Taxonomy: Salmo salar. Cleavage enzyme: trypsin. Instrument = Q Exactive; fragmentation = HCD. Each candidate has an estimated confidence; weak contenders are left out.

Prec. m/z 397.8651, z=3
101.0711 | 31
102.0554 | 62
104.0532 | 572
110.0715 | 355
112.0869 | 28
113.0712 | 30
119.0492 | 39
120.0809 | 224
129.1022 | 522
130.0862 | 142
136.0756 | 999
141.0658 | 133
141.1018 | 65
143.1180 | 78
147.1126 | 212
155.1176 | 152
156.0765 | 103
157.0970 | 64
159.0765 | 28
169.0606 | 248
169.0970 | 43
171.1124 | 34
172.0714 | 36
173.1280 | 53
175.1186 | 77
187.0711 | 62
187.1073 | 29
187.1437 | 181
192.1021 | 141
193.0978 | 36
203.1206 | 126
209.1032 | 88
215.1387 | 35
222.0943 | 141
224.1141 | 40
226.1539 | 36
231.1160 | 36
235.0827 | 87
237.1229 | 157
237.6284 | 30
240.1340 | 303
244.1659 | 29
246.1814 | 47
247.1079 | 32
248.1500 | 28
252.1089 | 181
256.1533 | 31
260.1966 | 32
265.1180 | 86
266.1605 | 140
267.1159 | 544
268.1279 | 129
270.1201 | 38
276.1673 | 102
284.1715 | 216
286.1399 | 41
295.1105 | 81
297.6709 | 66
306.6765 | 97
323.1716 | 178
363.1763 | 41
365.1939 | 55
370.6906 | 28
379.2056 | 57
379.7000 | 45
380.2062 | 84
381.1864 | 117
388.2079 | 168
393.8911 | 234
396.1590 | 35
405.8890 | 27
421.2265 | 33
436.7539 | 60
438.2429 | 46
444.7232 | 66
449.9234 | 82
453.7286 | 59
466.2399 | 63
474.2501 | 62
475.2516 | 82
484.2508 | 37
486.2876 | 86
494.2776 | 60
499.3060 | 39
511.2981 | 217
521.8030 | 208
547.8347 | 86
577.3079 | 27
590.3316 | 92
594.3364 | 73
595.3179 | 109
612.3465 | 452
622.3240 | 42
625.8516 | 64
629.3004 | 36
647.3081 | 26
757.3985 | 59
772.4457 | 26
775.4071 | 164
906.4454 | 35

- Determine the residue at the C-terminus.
  Lysine, i.e. K.

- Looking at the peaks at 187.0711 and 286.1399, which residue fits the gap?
  The match is valine (V): gap 99.0688, residue mass 99.0684.

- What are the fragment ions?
  102.0554: a(1), 104.0532: imm(M), 110.0715: imm(H), 129.1022: y(1)-H2O, 130.0862: y(1)-NH3, 136.0756: imm(Y), 147.1126: y(1), 157.0970: GV internal, 159.0765: a(2), 169.0606: b(2)-H2O, 187.0711: b(2), 187.1437: TI-CO internal, 203.1206: VM-CO internal, 215.1387: TI internal, 224.1141: NH-CO internal, 231.1160: VM internal, 237.1229: YT-CO internal, 247.1079: YT-H2O internal, 252.1089: NH internal, 256.1533: y(4)²⁺, 265.1180: YT internal, 266.1605: y(2)-H2O, 267.1159: MY-CO internal, 268.1279: b(3)-H2O, 284.1715: y(2), 286.1399: b(3), 295.1105: MY internal, 297.6709: y(5)-H2O²⁺, 306.6765: y(5)²⁺, 365.1939: INH internal, 379.2056: y(6)-H2O²⁺, 380.2062: y(3)-H2O, 381.1864: y(3)-NH3, 388.2079: y(6)²⁺, 396.1590: MYT internal, 444.7232: y(7)-H2O²⁺, 453.7286: y(7)²⁺, 466.2399: TINH internal, 511.2981: y(4), 594.3364: y(5)-H2O, 595.3179: y(5)-NH3, 612.3465: y(5), 757.3985: y(6)-H2O, 775.4071: y(6), 906.4454: y(7)

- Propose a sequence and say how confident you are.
  EGVMYTINHK
Estimated probability: 99%

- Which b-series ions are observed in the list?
  b2 and b3.